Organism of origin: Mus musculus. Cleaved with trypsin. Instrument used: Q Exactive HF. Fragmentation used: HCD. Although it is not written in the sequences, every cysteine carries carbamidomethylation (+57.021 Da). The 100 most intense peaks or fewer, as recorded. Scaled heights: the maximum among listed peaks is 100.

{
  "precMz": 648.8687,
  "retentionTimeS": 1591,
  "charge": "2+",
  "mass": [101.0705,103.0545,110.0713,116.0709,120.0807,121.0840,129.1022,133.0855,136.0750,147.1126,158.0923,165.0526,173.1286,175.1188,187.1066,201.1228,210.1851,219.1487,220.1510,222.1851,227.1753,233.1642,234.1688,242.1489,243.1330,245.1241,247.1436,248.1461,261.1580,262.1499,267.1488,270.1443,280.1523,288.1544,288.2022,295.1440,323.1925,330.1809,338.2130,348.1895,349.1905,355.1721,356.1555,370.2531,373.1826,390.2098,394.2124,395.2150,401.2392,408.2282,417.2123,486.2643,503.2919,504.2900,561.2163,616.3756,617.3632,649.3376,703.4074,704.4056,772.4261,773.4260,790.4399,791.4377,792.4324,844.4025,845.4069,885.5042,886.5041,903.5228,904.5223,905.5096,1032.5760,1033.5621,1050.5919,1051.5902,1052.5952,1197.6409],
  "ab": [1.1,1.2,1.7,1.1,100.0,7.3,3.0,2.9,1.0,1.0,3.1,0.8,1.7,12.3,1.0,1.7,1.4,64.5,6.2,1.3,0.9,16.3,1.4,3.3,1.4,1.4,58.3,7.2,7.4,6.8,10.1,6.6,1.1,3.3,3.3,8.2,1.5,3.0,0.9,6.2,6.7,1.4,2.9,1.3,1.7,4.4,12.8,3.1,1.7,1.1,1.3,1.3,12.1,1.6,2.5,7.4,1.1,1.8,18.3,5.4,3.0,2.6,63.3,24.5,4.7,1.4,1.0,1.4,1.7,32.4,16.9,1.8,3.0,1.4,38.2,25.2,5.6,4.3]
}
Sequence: VFFLSSLLQSR
ID confidence: firm
Also possible: -
Modifications: none | Chemical formula: C61H97N15O16 | Mass error: -0.7 ppm | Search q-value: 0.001 | Protein match: NACHT, LRR and PYD domains-containing protein 3 (Nlrp3, Q8R4B8) | Species: Mus musculus | Measured neutral mass: 1295.723 Da | Peptide ends: one end was not made by the enzyme
Explained peaks:
101.0705: Imm-Q
120.0807: Imm-F
121.0840: Imm-F M+1
158.0923: y1-NH3
173.1286: internal-LS-CO
175.1188: y1
201.1228: internal-LS
219.1487: a2
220.1510: a2 M+1
227.1753: internal-LL
233.1642: internal-FL-CO
234.1688: internal-FL-CO M+1
242.1489: internal-LQ
245.1241: y2-NH3
247.1436: b2
248.1461: b2 M+1
261.1580: internal-FL
262.1499: y2
267.1488: internal-FF-CO
270.1443: internal-LSS-H2O
288.1544: internal-LSS
295.1440: internal-FF
330.1809: internal-FLS-H2O
348.1895: internal-FLS
373.1826: y3-NH3
390.2098: y3
394.2124: b3
395.2150: b3 M+1
401.2392: internal-LSSL
408.2282: internal-FFL
486.2643: y4-NH3
503.2919: y4
616.3756: y5
703.4074: y6
704.4056: y6 M+1
772.4261: y7-H2O
773.4260: y7-H2O M+1
790.4399: y7
791.4377: y7 M+1
885.5042: y8-H2O
886.5041: y8-NH3
903.5228: y8
904.5223: y8 M+1
1032.5760: y9-H2O
1033.5621: y9-NH3
1050.5919: y9
1051.5902: y9 M+1
1052.5952: y9 M+2